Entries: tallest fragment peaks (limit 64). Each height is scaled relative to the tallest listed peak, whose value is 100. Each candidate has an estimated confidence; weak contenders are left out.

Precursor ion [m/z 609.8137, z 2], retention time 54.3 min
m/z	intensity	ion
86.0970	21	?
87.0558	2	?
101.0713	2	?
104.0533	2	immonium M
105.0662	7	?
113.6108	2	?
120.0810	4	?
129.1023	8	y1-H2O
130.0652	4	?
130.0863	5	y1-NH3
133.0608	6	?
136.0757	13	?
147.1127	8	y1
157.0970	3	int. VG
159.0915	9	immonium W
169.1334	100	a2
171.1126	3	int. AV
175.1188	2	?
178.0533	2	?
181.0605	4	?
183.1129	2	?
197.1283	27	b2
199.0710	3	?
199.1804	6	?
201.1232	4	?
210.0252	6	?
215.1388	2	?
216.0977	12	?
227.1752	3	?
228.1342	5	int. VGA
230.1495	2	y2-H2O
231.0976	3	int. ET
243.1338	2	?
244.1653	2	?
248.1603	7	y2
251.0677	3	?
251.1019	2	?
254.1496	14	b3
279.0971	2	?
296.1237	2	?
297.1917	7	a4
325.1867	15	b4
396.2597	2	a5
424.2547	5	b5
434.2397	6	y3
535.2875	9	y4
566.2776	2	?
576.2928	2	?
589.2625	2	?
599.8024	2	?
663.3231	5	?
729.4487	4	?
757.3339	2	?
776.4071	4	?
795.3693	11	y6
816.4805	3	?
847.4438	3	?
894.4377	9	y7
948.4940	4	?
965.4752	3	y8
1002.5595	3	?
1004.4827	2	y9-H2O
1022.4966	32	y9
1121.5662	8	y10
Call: PVGAVMETWTK
Certainty: near certain, 99%
PTMs: none; Molecular formula: C55H87N13O16S; Monoisotopic mass: 1217.6114 Da; Cleavages seen: 9 of 10; Protein: Aminopeptidase (PLOB_00022238, A0ABN8NND9); Observed mass: 1217.613 Da; Order not fixed by the main ion series: M6-E7

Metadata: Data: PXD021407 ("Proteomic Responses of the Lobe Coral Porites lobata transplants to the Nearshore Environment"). Sample species: Porites lobata. Recorded for this sample: material: coral fragment; extract: host S9 post-mitochondrial protein fraction, tryptic digest. Proteins were cut into peptides with trypsin. Recorded with HCD fragmentation (instrument: Q Exactive).